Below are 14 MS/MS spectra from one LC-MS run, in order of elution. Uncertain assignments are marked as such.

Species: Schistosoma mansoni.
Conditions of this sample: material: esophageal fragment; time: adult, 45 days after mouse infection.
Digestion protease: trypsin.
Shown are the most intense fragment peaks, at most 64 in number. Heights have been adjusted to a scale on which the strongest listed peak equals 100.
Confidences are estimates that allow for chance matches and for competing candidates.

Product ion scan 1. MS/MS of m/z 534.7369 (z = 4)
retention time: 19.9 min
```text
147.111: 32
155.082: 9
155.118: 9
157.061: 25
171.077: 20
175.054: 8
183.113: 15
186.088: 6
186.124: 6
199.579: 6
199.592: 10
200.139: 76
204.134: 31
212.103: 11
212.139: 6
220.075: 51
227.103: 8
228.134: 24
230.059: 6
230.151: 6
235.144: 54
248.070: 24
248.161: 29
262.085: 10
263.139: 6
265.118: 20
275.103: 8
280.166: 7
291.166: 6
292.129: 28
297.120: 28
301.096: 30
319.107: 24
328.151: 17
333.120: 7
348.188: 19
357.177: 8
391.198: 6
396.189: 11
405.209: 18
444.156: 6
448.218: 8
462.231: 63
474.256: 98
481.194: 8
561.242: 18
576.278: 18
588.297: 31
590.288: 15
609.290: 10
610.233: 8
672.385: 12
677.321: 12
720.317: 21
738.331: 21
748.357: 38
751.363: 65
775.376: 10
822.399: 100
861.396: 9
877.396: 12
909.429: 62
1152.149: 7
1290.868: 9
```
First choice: unidentified

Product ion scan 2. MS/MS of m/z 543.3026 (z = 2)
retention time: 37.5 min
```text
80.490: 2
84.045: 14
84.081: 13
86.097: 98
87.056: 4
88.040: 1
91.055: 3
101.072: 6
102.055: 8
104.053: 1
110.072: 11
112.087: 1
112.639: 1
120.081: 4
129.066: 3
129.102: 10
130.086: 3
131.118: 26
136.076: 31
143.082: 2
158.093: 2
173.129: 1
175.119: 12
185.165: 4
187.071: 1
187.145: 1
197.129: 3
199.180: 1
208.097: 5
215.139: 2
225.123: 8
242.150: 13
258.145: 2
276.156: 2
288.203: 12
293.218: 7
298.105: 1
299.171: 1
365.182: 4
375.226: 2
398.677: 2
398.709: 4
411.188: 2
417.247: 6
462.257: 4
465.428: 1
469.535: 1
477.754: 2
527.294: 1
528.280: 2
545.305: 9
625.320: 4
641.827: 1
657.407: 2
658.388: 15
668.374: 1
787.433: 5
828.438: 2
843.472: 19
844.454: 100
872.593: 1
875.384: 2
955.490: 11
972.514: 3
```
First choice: LQGELQQ(+0.98)LR
Probability correct: 0.98
Molecular formula: C46H80N14O16; Calculated monoisotopic mass: 1084.5877 Da; Precursor mass error: +2.7 ppm
Annotation:
175.119  y1 +R
288.203  y2 +L
417.247  y3 +Q(+0.98)
545.305  y4 +Q
658.388  y5 +L
787.433  y6 +E
844.454  y7 +G
972.514  y8 +Q
242.150  b2 +LQ
299.171  b3 +G
158.093  y1-NH3
527.294  y4-H2O
528.280  y4-NH3
955.490  y8-NH3
477.754  y8-H2O(2+)
225.123  b2-NH3
411.188  b4-NH3
187.071  internal GE
84.045  E-H2O immonium
86.097  L/I immonium
101.072  Q immonium
102.055  E immonium
112.087  R-NH3 immonium

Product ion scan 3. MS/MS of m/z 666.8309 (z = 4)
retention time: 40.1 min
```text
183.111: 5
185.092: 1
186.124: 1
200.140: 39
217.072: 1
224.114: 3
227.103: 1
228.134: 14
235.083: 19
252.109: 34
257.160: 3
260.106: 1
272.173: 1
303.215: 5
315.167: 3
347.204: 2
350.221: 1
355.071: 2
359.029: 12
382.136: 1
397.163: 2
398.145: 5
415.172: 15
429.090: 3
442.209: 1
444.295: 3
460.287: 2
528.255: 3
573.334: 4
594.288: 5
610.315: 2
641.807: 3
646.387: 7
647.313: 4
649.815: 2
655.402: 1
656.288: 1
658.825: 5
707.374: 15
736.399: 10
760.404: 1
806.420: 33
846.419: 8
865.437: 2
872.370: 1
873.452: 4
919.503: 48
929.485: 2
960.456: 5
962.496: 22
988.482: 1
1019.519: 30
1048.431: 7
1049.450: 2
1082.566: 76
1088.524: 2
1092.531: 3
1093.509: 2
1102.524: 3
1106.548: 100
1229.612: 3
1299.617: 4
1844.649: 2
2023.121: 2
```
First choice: VIHEDLPSINETNVNNNINDDKR as its M+1 isotope
Probability correct: 0.50
Alternative assignments: VIHEDLPSINETN(+0.98)VNNNINDDKR (confidence 0.30); VIHEDLPSIN(+0.98)ETNVNNNINDDKR (confidence 0.05)
The 1 Da shift has two readings: isotope or deamidation.
Source protein: cGMP-dependent protein kinase 1 (cGK1, E7BBH9)
Annotation for the first candidate:
303.215  y2 +KR
647.313  y5 +NDD
760.404  y6 +I
988.482  y8 +NN
1102.524  y9 +N
350.221  b3 +VIH
594.288  b5 +ED
707.374  b6 +L
649.815  y11-NH3(2+)
873.452  b8-H2O
1229.612  b11-H2O

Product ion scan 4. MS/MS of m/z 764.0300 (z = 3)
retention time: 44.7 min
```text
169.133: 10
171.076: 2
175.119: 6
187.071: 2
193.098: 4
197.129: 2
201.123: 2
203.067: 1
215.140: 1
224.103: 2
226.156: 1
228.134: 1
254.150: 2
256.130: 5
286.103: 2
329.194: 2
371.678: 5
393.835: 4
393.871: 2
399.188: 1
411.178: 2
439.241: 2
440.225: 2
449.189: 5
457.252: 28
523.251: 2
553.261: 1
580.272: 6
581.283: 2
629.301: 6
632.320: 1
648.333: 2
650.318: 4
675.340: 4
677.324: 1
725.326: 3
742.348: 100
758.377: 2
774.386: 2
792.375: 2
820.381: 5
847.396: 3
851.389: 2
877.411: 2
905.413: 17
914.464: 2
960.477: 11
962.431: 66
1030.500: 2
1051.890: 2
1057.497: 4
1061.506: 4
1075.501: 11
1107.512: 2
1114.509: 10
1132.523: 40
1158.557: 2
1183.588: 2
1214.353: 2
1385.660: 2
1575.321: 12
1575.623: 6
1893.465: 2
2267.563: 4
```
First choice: GPTGPP(+15.99)GPP(+15.99)GLDGPVGYP(+15.99)GDQGPR
Probability correct: 0.65
Annotation:
175.119  y1 +R
329.194  y3 +GP
457.252  y4 +Q
629.301  y6 +GD
742.348  y7 +P(+15.99)
371.678  y7(2+)
905.413  y8 +Y
962.431  y9 +G
1061.506  y10 +V
1158.557  y11 +P
256.130  b3 +GPT
523.251  b6 +GPP(+15.99)
580.272  b7 +G
677.324  b8 +P
847.396  b10 +P(+15.99)G
960.477  b11 +L
1075.501  b12 +D
1132.523  b13 +G
1385.660  b16 +PVG
439.241  y4-H2O
440.225  y4-NH3
725.326  y7-NH3
1057.497  b12-H2O
1114.509  b13-H2O
228.134  a3
169.133  internal PV-CO
171.076  internal P(+15.99)G
197.129  internal PV
254.150  internal GPV
286.103  internal P(+15.99)GD
399.188  internal P(+15.99)GLD
553.261  internal PP(+15.99)GLDG

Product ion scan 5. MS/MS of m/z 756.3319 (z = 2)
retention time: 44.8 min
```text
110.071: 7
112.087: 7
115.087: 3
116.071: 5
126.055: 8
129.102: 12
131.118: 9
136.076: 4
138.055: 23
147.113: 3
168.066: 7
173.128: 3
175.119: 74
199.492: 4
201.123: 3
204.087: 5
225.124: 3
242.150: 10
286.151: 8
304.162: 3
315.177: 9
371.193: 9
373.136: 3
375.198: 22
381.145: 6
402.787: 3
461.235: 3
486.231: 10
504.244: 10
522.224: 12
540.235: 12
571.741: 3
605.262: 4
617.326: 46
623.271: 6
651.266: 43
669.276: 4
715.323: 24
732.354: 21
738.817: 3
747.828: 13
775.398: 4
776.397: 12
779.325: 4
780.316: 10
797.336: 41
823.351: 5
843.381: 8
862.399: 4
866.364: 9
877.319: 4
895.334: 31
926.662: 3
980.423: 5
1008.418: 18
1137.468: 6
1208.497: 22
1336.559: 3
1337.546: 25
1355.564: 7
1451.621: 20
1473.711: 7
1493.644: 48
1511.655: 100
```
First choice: IQELEEDLEAER and a calcium ion in place of two protons (+37.947 Da), position not fixed by the fragments
Probability correct: 0.90
Annotation:
175.119  y1 +R
304.162  y2 +E
375.198  y3 +A
504.244  y4 +E
617.326  y5 +L
732.354  y6 +D
242.150  b2 +IQ
522.224  b4 +E(+37.95)L
651.266  b5 +E
780.316  b6 +E
895.334  b7 +D
1008.418  b8 +L
1137.468  b9 +E
1208.497  b10 +A
1337.546  b11 +E
286.151  y2-H2O
486.231  y4-H2O
715.323  y6-NH3
843.381  y7-H2O
225.124  b2-NH3
877.319  b7-H2O
381.145  a3
623.271  a5
980.423  a8
1511.655  p
112.087  R-NH3 immonium

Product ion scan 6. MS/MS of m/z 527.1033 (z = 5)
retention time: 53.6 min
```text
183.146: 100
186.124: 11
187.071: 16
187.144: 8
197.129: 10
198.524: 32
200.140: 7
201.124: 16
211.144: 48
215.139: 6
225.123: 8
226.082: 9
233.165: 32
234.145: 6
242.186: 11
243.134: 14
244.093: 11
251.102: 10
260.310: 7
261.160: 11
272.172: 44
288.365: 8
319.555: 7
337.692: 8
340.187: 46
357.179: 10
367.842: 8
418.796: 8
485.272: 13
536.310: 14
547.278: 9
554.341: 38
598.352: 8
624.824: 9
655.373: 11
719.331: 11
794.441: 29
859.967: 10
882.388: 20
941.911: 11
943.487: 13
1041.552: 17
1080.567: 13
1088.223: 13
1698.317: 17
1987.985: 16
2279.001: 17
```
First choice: LKNELGEASVPLELTVLDRPGKPR
Probability correct: 0.40
Annotation:
272.172  y2 +PR
554.341  y5 +PGK
242.186  b2 +LK
485.272  b4 +NE
598.352  b5 +L
655.373  b6 +G
1041.552  b10

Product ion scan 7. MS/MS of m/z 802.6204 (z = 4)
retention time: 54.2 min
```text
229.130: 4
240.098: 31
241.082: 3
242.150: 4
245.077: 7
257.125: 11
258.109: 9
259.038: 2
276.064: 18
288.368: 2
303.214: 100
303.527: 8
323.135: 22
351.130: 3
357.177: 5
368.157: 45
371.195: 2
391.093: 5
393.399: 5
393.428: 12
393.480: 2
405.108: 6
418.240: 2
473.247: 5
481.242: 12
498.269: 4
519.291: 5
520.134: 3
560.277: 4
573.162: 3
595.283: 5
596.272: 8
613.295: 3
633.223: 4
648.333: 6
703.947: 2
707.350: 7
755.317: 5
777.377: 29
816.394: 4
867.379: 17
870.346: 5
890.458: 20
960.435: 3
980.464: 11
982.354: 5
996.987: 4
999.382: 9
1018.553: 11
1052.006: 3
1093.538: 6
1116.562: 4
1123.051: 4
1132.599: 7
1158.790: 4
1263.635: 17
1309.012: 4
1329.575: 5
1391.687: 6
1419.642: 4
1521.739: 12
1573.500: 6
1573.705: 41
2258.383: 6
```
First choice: (+57.02)-QAQIDC(+57.02)DEAQETLQEQMNKLEETDKR
Probability correct: 0.35
Annotation:
303.214  y2 +KR
418.240  y3 +D
519.291  y4 +T
648.333  y5 +E
777.377  y6 +E
890.458  y7 +L
1018.553  y8 +K
1132.599  y9 +N
1263.635  y10 +M
1391.687  y11 +Q
707.350  y17(3+)
257.125  b2 +(+57.02)-QA
498.269  b4 +QI
613.295  b5 +D
816.394  y13-NH3(2+)
1052.006  y17-NH3(2+)
240.098  b2-NH3
368.157  b3-NH3
481.242  b4-NH3
595.283  b5-H2O
596.272  b5-NH3
755.317  b6-H2O
870.346  b7-H2O
999.382  b8-H2O
229.130  a2
242.150  internal QI
245.077  internal DE
258.109  internal QE
276.064  internal DC(+57.02)
357.177  internal QID
371.195  internal LQE
391.093  internal DC(+57.02)D
405.108  internal C(+57.02)DE
520.134  internal DC(+57.02)DE

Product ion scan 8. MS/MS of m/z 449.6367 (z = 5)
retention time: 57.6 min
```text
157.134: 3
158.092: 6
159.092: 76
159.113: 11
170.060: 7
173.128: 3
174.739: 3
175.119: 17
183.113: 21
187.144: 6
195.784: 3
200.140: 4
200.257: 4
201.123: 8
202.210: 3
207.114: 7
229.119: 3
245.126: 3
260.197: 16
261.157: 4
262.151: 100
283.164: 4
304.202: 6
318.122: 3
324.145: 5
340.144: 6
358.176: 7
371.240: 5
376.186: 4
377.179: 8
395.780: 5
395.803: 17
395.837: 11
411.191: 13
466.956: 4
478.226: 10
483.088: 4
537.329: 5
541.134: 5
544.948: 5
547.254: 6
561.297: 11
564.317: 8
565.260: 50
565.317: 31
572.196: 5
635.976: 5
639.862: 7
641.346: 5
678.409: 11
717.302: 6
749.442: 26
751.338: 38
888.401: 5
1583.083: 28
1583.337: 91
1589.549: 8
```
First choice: TLRGHLAKIYAMHWSTDSR as its M+1 isotope
Probability correct: 0.99
Molecular formula: C99H155N31O27S; Calculated monoisotopic mass: 2242.1429 Da; Source protein: Guanine nucleotide-binding protein subunit beta (A0A3Q0KC86)
Annotation:
175.119  y1 +R
262.151  y2 +S
377.179  y3 +D
478.226  y4 +T
565.260  y5 +S
751.338  y6 +W
888.401  y7 +H
371.240  b3 +TLR
565.317  b5 +GH
283.164  b5(2+)
678.409  b6 +L
749.442  b7 +A
158.092  y1-NH3
245.126  y2-NH3
547.254  y5-H2O
187.144  a2
537.329  a5
200.140  internal AK
324.145  internal HW
340.144  internal AMH
159.092  W immonium

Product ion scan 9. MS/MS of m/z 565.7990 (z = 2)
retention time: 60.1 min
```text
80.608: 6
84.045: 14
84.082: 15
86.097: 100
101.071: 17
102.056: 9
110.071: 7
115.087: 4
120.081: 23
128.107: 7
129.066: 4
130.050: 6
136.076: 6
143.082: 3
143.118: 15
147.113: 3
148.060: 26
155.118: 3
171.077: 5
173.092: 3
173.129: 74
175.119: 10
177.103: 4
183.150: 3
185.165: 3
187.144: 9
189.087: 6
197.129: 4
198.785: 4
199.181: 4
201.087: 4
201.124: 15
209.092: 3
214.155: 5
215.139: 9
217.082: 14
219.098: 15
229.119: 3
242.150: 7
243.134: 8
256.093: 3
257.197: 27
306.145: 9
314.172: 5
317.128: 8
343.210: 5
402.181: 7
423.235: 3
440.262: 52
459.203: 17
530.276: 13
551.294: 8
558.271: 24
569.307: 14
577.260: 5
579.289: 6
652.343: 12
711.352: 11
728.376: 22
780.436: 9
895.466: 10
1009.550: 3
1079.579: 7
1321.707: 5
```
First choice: (+57.02)-LAC(+57.02)GVIGLAAE
Probability correct: 0.70
Annotation:
148.060  y1 +E
219.098  y2 +A
242.150  b2 +(+57.02)-LA
402.181  b3 +C(+57.02)
459.203  b4 +G
558.271  b5 +V
728.376  b7 +IG
130.050  y1-H2O
201.087  y2-H2O
143.118  a1
214.155  a2
530.276  a5
317.128  internal C(+57.02)GV
84.045  E-H2O immonium
86.097  L/I immonium
102.056  E immonium

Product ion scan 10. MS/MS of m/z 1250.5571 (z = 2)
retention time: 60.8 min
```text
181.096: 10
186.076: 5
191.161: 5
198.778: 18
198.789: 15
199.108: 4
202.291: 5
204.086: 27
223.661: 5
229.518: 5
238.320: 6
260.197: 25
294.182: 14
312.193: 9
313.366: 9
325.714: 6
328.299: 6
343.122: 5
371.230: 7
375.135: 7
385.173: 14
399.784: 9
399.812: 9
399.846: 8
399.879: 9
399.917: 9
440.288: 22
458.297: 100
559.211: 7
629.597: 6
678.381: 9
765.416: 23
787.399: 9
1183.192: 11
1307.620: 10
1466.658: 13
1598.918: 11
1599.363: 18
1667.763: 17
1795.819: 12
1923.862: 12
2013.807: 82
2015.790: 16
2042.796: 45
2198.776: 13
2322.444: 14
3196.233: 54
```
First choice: VDC(+57.02)TTQESIC(+57.02)SEFGVSGYPTLK with a sodium ion in place of a proton (+21.982 Da) (unlocalised)
Probability correct: 0.40
Annotation:
260.197  y2 +LK
458.297  y4 +PT
678.381  y6 +GY
765.416  y7 +S
1466.658  y13
1795.819  y16 +ESI
1923.862  y17 +Q
375.135  b3 +VDC(+57.02)
2042.796  b18
440.288  y4-H2O
559.211  b5-H2O
294.182  internal PTL-H2O
312.193  internal PTL

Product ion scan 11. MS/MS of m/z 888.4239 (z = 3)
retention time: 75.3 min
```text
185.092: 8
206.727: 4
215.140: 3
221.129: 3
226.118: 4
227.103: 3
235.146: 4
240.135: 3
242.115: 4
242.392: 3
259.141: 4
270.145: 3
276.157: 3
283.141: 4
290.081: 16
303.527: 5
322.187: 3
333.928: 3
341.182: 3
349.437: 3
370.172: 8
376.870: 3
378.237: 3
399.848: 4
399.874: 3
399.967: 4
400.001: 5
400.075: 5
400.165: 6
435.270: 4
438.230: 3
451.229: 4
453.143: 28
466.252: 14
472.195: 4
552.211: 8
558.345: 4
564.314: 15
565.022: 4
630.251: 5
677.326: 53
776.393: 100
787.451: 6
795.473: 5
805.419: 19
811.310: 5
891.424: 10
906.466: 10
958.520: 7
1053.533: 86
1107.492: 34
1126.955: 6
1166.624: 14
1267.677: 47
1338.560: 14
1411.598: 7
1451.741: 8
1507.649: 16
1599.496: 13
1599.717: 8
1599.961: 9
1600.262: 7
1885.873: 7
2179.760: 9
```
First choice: SPGQEMAMDSTFLTIFTKPEFER as its M+1 isotope
Probability correct: 0.99
Molecular formula: C118H180N28O38S2; Calculated monoisotopic mass: 2661.2455 Da; Source protein: Hemicentin-1 (A0A5K4FDL1)
Annotation:
451.229  y3 +FER
226.118  y3(2+)
677.326  y5 +PE
805.419  y6 +K
906.466  y7 +T
1053.533  y8 +F
1166.624  y9 +I
1267.677  y10 +T
185.092  b2 +SP
242.115  b3 +G
370.172  b4 +Q
630.251  b6 +EM
283.141  internal PGQ

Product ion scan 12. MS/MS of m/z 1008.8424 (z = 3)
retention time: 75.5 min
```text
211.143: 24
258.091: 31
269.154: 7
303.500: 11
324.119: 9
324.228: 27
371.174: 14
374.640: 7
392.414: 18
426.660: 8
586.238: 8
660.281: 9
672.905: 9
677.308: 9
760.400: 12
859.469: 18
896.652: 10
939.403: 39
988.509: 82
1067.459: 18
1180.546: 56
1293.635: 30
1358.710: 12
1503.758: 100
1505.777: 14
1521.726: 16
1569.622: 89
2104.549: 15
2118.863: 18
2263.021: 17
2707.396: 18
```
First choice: (+57.02)-VKDFNVVEPC(+57.02)LYPIIIQFDQEEGSK
Probability correct: 0.25
Annotation:
677.308  y6
939.403  y8 +FD
1067.459  y9 +Q
1180.546  y10 +I
1293.635  y11 +I
1503.758  y13 +PI
760.400  b6
859.469  b7 +V
988.509  b8 +E
1521.726  b12
660.281  y6-NH3
211.143  internal PI
258.091  internal PC(+57.02)
324.228  internal PII
371.174  internal PC(+57.02)L

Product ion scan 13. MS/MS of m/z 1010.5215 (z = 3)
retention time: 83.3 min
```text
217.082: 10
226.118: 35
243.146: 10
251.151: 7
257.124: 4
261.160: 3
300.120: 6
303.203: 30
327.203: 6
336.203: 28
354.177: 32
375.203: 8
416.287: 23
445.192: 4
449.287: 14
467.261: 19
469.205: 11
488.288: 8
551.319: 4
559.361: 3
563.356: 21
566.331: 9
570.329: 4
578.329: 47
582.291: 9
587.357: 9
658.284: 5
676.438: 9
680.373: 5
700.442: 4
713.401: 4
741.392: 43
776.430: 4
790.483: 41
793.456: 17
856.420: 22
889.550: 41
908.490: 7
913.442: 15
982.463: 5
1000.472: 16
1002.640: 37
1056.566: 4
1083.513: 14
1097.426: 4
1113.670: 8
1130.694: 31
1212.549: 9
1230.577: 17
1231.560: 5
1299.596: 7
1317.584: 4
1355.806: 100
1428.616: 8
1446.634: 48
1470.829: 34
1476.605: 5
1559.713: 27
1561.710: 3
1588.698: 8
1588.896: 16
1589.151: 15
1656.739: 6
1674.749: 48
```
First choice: VVHLEYN(+0.98)GSTESEIDPQQLVNLFLVGK
Probability correct: 0.99
Molecular formula: C136H213N33O45; Calculated monoisotopic mass: 3028.5393 Da; Precursor mass error: +1.1 ppm
Annotation:
303.203  y3 +VGK
416.287  y4 +L
563.356  y5 +F
676.438  y6 +L
790.483  y7 +N
889.550  y8 +V
1002.640  y9 +L
1130.694  y10 +Q
1355.806  y12 +PQ
1470.829  y13 +D
336.203  b3 +VVH
449.287  b4 +L
578.329  b5 +E
741.392  b6 +Y
856.420  b7 +N(+0.98)
913.442  b8 +G
1000.472  b9 +S
1317.584  b12 +TES
1446.634  b13 +E
1559.713  b14 +I
1674.749  b15 +D
1113.670  y10-NH3
982.463  b9-H2O
1083.513  b10-H2O
1212.549  b11-H2O
1299.596  b12-H2O
1428.616  b13-H2O
1656.739  b15-H2O
713.401  a6
217.082  internal ES
226.118  internal PQ
251.151  internal HL
257.124  internal QQ
261.160  internal LF
327.203  internal LVN
354.177  internal PQQ
375.203  internal NLF
445.192  internal SEID
467.261  internal PQQL
469.205  internal DPQQ
488.288  internal NLFL
566.331  internal PQQLV
680.373  internal PQQLVN

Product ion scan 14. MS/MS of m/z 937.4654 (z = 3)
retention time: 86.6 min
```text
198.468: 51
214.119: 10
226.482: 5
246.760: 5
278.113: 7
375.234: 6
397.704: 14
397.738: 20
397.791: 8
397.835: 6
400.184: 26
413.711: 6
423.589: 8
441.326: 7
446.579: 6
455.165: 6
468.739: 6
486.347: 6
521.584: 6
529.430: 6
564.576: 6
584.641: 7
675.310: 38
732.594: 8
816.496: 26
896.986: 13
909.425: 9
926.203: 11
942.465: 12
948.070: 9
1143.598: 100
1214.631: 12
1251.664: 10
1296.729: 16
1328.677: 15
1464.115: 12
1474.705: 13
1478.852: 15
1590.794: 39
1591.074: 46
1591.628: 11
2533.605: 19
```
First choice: (+57.02)-VGADFQPIGFMVYNAPDDLNTLLSR
Probability correct: 0.40
Annotation:
375.234  y3 +LSR
816.496  y7
1143.598  y10 +PDD
1214.631  y11 +A
1328.677  y12 +N
1590.794  y14 +VY
214.119  b2 +(+57.02)-VG
400.184  b4 +AD
675.310  b6 +FQ
942.465  b9 +PIG
1474.705  y13-NH3
278.113  internal YN